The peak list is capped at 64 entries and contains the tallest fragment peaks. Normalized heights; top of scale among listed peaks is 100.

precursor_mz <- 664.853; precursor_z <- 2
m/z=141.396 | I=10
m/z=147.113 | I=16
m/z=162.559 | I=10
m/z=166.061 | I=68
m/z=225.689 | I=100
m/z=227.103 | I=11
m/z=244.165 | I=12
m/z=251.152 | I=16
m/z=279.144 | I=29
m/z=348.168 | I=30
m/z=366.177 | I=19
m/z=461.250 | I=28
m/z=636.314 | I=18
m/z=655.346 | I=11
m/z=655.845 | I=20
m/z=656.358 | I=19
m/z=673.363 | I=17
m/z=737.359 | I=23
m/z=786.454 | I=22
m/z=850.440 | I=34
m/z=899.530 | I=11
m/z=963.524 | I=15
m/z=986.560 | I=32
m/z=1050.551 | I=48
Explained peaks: {"y5": 636.314, "y6": 737.359, "y7": 850.440, "y8": 963.524, "y9": 1050.551, "b1": 166.061, "b2": 279.144, "b3": 366.177, "y6-64": 673.363, "y8-64": 899.530, "y9-64": 986.560, "b3-18": 348.168, "b4-18": 461.250, "a2": 251.152, "precursor-18^2": 655.845}
Proposed peptide: [Formyl]-HLSLLTIM[Oxidation]SNR (prob. 90%)
Elemental formula: C56H97N17O18S
Calculated mass: 1327.6918 Da
Explained intensity: 66%
Bonds covered: 6 of 10
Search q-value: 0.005

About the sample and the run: Cleaved with trypsin. Acquired on Orbitrap Exploris 240 with HCD.